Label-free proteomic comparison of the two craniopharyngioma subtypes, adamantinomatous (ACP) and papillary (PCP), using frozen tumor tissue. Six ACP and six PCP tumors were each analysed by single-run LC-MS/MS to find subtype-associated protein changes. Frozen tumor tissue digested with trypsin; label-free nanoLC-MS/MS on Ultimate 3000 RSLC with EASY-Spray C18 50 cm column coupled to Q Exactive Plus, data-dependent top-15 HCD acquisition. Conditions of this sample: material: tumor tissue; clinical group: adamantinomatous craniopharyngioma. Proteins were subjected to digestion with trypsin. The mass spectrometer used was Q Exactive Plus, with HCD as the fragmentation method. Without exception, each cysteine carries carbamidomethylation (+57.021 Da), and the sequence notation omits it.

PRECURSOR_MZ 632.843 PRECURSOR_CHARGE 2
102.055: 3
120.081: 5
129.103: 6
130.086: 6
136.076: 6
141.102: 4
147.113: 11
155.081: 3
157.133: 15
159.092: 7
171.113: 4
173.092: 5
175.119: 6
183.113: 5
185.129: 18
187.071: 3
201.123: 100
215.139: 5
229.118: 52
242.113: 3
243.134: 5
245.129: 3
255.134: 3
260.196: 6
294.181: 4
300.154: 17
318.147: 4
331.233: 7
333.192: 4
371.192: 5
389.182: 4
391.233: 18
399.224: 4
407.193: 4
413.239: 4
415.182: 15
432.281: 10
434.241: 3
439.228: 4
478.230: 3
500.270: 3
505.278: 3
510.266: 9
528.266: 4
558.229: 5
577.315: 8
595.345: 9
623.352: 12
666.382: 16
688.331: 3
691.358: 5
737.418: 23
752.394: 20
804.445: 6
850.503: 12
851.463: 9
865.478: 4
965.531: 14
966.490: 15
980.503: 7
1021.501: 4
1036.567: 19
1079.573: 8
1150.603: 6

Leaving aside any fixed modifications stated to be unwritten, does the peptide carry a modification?
No modification to report.

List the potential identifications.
{"DLADLAAYTALK": 0.99}

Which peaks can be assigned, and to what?
201.123 [a2]; 229.118 [b2]; 737.418 [y7]; 1036.567 [y10]; 185.129 [int. LA]; 300.154 [b3]; 666.382 [y6]; 415.182 [b4]; 157.133 [int. LA-CO]; 965.531 [y9]; 850.503 [y8]; 147.113 [y1]; 432.281 [y4]; 595.345 [y5]; 331.233 [y3]; 130.086 [y1-NH3]; 136.076 [immonium Y]; 129.103 [y1-H2O]; 260.196 [y2]; 173.092 [int. TA]; 371.192 [int. ADLA]; 413.239 [int. LADL]; 407.193 [int. AAYT]; 528.266 [b5]; 155.081 [int. TA-H2O]; 187.071 [int. AD]; 500.270 [a5]

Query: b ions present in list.
b2, b3, b4 and b5.

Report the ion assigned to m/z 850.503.
It is y8 at m/z 850.503: the last 8 residues (LAAYTALK), charge 1+.